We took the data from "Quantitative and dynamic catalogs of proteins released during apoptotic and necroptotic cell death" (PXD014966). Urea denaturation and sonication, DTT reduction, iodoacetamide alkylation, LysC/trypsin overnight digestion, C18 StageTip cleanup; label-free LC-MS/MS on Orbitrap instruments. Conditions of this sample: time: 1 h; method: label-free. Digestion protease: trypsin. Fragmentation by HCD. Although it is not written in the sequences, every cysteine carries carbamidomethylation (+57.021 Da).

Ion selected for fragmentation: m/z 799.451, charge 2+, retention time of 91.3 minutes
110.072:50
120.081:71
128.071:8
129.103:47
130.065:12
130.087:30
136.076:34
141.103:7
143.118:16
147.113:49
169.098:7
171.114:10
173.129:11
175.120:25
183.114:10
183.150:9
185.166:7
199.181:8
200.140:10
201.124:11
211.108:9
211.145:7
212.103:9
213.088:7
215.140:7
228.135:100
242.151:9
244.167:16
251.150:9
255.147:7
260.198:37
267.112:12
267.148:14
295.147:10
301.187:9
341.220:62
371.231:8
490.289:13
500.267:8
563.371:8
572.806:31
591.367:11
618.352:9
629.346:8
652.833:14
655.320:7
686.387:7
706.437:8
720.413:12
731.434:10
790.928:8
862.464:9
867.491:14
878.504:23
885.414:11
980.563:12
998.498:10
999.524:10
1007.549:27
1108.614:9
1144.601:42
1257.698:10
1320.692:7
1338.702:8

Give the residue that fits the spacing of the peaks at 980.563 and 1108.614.
For a gap of 128.051, the match is glutamine (Q), with residue mass 128.059.

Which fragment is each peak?
147.113 y1 | 260.198 y2 | 490.289 y4 | 618.352 y5 | 731.434 y6 | 878.504 y7 | 1007.549 y8 | 1144.601 y9 | 572.806 y9++ | 1257.698 y10 | 629.346 y10++ | 228.135 b2 | 341.220 b3 | 591.367 b5 | 720.413 b6 | 980.563 b8 | 1108.614 b9 | 1338.702 b11 | 129.103 y1-H2O | 130.087 y1-NH3 | 371.231 y3-H2O | 211.108 b2-NH3 | 1320.692 b11-H2O | 200.140 a2 | 563.371 a5 | 790.928 precursor-NH3++ | 242.151 int LQ | 251.150 int LH | 267.112 int HE | 110.072 immonium H | 120.081 immonium F

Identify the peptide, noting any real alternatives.
LNLLHEFLQTEIK [firm, 99%]

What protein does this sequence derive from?
DNA (cytosine-5)-methyltransferase 1 (DNMT1, P26358), residues 46 to 58.

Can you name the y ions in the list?
y1, y2, y4, y5, y6, y7, y8, y9 and y10.

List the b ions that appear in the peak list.
b2, b3, b5, b6, b8, b9 and b11.